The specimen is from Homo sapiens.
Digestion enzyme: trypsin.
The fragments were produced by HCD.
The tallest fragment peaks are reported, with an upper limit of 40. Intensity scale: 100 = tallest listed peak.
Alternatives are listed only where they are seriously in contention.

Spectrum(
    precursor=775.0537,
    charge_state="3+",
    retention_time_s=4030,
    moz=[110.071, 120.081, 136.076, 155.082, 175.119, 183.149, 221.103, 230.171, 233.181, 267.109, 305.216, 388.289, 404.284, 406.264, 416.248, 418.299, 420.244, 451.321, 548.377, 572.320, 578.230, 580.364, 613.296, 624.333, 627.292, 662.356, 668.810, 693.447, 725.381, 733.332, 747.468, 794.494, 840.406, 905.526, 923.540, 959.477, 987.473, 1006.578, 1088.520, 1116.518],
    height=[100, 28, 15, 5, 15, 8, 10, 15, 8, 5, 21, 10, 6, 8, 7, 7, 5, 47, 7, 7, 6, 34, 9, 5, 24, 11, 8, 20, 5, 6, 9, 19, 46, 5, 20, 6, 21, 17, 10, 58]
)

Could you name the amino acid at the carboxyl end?
It is lysine (K).

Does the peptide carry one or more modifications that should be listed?
Yes, namely a TMTpro tag on the N-terminus, dioxidation on W2, oxidation on M8 and a TMTpro tag on K13.

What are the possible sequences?
[TMTpro]-TW[Dioxidation]TDFEHM[Oxidation]ETIEK[TMTpro] [0.90]

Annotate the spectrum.
immonium H: 110.071
immonium F: 120.081
int EH: 267.109
cleaved tag: 305.216
b1: 406.264
y1: 451.321
y2: 580.364
b2: 624.333
b7++: 627.292
y3: 693.447
b3: 725.381
y4: 794.494
b4: 840.406
y5-H2O: 905.526
y5: 923.540
a5: 959.477
b5: 987.473
y6-CH4SO: 1006.578
a6: 1088.520
b6: 1116.518

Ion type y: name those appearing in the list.
y1, y2, y3, y4 and y5.

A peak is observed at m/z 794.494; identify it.
m/z 794.494, ion y4, the last 4 residues (TIEK), charge 1+.

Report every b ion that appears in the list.
b1, b2, b3, b4, b5, b6 and b7.